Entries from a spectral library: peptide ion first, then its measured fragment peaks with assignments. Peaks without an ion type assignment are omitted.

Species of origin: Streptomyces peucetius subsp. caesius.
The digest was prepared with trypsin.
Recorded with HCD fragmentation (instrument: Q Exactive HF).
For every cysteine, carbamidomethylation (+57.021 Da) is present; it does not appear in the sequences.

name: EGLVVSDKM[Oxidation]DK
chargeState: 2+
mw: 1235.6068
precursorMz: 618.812
mzs: [86.097, 102.055, 129.102, 130.087, 147.113, 169.061, 187.071, 244.131, 272.161, 282.144, 300.155, 371.227, 381.213, 399.224, 409.173, 537.275, 675.327, 739.330, 774.401, 838.397, 873.461]
intensities: [98, 27, 41, 16, 23, 18, 94, 12, 16, 17, 100, 17, 18, 15, 20, 18, 42, 73, 63, 77, 25]
label: ["imm. L/I", "a1", "y1-H2O", "y1-NH3", "y1", "b2-H2O", "b2", "y2-H2O", "a3", "b3-H2O", "b3", "a4", "b4-H2O", "b4", "y3", "y4", "y6-CH4SO", "y6", "y7-CH4SO", "y7", "y8-CH4SO"]
P(correct): 99%

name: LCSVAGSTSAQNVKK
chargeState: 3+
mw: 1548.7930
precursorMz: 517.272
mzs: [129.102, 133.043, 147.113, 246.130, 274.122, 329.127, 343.143, 347.139, 361.155, 510.284, 545.800, 616.374, 638.844, 687.420, 774.448, 875.499, 916.420, 1019.552, 1090.580]
intensities: [57, 20, 28, 34, 42, 23, 25, 30, 17, 29, 35, 23, 24, 32, 52, 24, 18, 63, 100]
label: ["y1-H2O", "imm. C(cam)", "y1", "a2", "b2", "internal CSV-H2O", "b3-H2O", "internal CSV", "b3", "y10^2", "y11^2", "y5", "y13^2", "y6", "y7", "y8", "b10-H2O", "y10", "y11"]
P(correct): 99%

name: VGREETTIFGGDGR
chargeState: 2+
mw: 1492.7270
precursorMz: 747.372
mzs: [112.087, 120.081, 129.102, 158.093, 175.119, 215.113, 215.138, 232.141, 313.199, 461.208, 571.279, 608.282, 623.282, 738.858, 822.402, 886.453, 923.463, 1033.515, 1052.485, 1181.543, 1262.605, 1319.609]
intensities: [8, 5, 18, 11, 41, 5, 6, 100, 8, 7, 8, 9, 17, 7, 4, 8, 12, 6, 6, 9, 46, 4]
label: ["imm. R-NH3", "imm. F", "a2", "y1-NH3", "y1", "y2-NH3", "internal TI", "y2", "b3", "y5", "b5", "y6", "b12-NH3^2", "prec-NH3^2", "y8", "b8", "y9", "b9", "y10", "y11", "b12", "b13"]
P(correct): 99%

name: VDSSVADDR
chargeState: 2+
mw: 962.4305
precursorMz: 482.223
mzs: [72.081, 112.088, 175.120, 187.108, 215.103, 290.145, 302.139, 476.209, 575.275, 662.309, 749.342, 864.362]
intensities: [100, 8, 37, 30, 35, 51, 9, 34, 19, 15, 28, 14]
label: ["imm. V", "imm. R-NH3", "y1", "a2", "b2", "y2", "b3", "y4", "y5", "y6", "y7", "y8"]
P(correct): 99%